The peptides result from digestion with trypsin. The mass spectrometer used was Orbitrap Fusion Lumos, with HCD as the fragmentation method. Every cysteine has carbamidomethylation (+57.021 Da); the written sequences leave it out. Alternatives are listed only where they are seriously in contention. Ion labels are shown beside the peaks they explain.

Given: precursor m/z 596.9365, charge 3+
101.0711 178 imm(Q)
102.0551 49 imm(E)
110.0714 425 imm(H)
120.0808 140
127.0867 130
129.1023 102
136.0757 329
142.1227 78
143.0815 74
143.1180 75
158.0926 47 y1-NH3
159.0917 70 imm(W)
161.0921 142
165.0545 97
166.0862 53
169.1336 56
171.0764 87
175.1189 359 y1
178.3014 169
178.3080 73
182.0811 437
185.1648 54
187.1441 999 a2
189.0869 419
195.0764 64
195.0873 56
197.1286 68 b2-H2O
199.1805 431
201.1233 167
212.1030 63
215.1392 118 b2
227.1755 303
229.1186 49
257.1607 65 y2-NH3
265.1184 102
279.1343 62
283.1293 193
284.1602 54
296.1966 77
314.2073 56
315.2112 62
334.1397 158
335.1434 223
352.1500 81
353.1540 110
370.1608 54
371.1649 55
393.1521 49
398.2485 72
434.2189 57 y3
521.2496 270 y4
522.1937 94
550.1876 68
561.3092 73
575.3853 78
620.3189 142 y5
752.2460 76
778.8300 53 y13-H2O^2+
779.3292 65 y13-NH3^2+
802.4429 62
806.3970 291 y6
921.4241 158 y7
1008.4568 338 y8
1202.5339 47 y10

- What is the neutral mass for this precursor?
  The value is 1787.788 Da, the product of (m/z − 1.00728) and 3.

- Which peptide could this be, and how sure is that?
  TIQEDGHSDWVSCVR
Conf.: confident

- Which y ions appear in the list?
  y1, y3, y4, y5, y6, y7, y8 and y10.

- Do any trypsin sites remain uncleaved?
  No missed sites.